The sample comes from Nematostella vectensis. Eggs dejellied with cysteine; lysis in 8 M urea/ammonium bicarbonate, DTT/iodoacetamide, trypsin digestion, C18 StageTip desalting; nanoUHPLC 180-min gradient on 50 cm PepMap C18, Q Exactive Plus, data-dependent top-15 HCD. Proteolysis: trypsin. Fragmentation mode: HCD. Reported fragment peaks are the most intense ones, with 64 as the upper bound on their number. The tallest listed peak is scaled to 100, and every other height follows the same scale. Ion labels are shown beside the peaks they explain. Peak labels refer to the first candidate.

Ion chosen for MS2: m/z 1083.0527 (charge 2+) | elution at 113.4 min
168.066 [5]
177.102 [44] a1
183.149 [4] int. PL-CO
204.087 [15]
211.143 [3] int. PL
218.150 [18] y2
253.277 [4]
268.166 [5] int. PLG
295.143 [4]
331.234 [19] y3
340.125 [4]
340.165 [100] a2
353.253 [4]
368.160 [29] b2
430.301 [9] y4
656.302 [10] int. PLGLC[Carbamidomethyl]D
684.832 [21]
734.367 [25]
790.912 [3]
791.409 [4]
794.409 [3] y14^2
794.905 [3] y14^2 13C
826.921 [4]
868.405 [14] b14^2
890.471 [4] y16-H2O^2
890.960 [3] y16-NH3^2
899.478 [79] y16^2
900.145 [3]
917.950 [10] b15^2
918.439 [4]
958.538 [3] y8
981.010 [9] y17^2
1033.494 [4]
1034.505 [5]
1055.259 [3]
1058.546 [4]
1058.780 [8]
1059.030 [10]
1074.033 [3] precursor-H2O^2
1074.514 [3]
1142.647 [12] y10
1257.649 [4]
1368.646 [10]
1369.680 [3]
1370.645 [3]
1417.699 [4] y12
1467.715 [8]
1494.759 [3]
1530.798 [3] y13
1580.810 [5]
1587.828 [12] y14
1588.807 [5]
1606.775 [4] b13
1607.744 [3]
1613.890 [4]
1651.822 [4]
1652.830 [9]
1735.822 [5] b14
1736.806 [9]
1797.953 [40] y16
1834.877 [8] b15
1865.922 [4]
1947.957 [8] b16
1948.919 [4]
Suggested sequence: [Carbamidomethyl]-FYPLGLC[Carbamidomethyl]DAIRNEEVLAK
Confidence in the match: 0.85
Competing matches: none
Monoisotopic mass: 2164.0987 Da
Precursor mass error: -3.6 ppm
Explained intensity: 69%
Bond coverage: 11 of 17
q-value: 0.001